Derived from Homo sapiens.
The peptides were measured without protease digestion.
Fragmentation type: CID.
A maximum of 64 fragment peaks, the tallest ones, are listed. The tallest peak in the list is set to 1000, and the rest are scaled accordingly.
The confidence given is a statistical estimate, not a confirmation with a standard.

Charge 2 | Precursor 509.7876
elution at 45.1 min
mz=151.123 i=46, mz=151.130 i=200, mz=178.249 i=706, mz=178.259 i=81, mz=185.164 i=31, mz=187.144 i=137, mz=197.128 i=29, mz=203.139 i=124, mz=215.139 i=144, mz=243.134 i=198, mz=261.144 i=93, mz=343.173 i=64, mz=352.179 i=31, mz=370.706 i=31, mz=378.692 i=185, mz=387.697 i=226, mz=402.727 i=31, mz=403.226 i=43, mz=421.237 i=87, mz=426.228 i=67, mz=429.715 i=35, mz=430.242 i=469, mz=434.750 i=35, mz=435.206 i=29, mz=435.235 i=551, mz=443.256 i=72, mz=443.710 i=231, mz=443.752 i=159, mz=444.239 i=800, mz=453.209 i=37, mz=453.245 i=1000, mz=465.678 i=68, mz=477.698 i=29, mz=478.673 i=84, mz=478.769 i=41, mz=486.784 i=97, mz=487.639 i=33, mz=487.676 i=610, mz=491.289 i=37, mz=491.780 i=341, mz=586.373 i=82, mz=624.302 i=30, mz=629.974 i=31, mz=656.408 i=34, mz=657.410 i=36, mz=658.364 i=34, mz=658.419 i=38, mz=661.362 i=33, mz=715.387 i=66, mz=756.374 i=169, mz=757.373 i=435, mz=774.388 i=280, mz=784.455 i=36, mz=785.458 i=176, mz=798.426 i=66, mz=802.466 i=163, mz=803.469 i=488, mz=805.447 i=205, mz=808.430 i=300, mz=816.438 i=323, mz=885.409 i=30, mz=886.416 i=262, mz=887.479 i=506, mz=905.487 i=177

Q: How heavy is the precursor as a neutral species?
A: The calculation (m/z − 1.00728) × 2 returns 1017.561 Da.

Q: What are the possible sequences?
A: LPFRGSGTAI, probability 0.99

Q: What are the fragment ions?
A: 203.14 (y2); 435.24 (b9-H2O^2); 444.24 (b9^2); 453.25 (y9^2); 658.36 (b6); 661.36 (y7); 715.39 (b7); 798.43 (b8-H2O); 808.43 (y8); 816.44 (b8); 887.48 (b9); 905.49 (y9)

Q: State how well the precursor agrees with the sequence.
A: The deviation from the calculated m/z of 509.7876 is -0.1 ppm.

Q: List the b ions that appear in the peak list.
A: b6, b7, b8 and b9.

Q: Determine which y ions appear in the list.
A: y2, y7, y8 and y9.